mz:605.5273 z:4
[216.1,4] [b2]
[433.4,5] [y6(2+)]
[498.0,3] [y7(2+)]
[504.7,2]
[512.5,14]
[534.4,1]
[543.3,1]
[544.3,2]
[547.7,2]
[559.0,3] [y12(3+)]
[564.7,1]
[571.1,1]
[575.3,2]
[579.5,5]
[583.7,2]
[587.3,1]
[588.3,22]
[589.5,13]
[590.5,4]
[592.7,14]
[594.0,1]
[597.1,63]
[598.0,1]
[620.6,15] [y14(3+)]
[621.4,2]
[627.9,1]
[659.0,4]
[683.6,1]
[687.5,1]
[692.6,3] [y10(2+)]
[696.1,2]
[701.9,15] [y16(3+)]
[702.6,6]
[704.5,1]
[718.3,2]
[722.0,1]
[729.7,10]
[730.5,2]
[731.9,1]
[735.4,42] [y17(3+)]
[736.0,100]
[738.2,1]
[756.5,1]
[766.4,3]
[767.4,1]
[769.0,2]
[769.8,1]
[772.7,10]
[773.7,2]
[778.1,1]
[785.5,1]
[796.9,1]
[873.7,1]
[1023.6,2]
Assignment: SQTEDIAYKEMEEFWDKNR
Chance of being right: 99%
Mods: none | Elemental formula: C105H155N27O37S | Mass error: +0.1 ppm | Observed mass: 2418.080 Da | Order not shown by the fragments: S1-Q2, E4-D5, I6-A7, Y8-K9, E10-E12, F14-R19

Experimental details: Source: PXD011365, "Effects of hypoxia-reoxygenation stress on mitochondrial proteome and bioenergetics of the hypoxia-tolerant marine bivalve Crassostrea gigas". Sampled organism(s): Magallana gigas. Cleaved with trypsin. The fragments were produced by CID. The fragment scans are low resolution (about ±0.5 m/z).